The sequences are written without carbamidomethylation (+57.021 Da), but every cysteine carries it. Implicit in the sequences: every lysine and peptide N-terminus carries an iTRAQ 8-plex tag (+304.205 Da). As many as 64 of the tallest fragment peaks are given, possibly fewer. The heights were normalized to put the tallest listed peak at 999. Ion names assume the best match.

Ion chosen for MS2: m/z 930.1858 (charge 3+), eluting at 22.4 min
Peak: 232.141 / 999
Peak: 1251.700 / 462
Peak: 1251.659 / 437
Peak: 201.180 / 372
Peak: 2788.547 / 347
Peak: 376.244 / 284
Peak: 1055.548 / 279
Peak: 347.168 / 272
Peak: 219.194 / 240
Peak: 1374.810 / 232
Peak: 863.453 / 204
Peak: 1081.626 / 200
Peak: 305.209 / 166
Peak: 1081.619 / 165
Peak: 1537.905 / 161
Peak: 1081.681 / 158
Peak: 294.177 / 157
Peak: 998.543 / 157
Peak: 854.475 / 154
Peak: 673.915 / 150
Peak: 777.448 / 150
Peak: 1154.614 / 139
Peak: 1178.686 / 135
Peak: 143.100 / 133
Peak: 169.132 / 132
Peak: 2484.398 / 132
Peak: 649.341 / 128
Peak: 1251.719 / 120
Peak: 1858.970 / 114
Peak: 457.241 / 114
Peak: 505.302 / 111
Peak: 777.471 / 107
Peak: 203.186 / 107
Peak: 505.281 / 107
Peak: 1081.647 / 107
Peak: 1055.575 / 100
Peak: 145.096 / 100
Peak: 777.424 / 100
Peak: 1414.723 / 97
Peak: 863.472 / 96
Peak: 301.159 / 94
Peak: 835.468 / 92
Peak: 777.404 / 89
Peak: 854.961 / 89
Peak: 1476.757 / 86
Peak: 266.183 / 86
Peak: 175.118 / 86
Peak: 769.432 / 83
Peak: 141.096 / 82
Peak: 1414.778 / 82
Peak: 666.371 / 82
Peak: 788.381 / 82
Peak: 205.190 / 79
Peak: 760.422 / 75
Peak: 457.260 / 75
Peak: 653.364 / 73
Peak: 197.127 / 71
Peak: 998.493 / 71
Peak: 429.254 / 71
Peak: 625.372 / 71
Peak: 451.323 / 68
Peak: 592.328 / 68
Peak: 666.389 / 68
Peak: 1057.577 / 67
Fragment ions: 175.12 [y1] | 232.14 [y2] | 347.17 [y3] | 788.38 [y7] | 998.54 [y9] | 1055.55 [y10] | 1154.61 [y11] | 1251.66 [y12] | 1414.72 [y13] | 376.24 [b1] | 505.30 [b2] | 592.33 [b3] | 649.34 [b4] | 1081.65 [b5] | 1178.69 [b6] | 1374.81 [b8] | 1537.91 [b9] | 769.43 [b9^2] | 2788.55 [parent] | 457.24 [internal PPVY] | 653.36 [internal PPVYPV] | 305.21 [cleaved tag]
Proposed peptides:
1. AESGKPPVYPVGPLVNVEN[Deamidated]GR | 99%
Mods: deamidation on N19; Elemental formula: C111[13C]14H202N32[15N]2O37; Theoretical neutral mass: 2787.5381 Da; Observed mass: 2787.536 Da

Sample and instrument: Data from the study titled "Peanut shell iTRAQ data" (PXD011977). Sample: Arachis hypogaea. Sample conditions: run type: fraction series; material: shell; extract: high-pH reversed-phase peptide fraction; itraq channels: mixed treatment conditions. The digesting enzyme was trypsin. Instrument = TripleTOF 5600.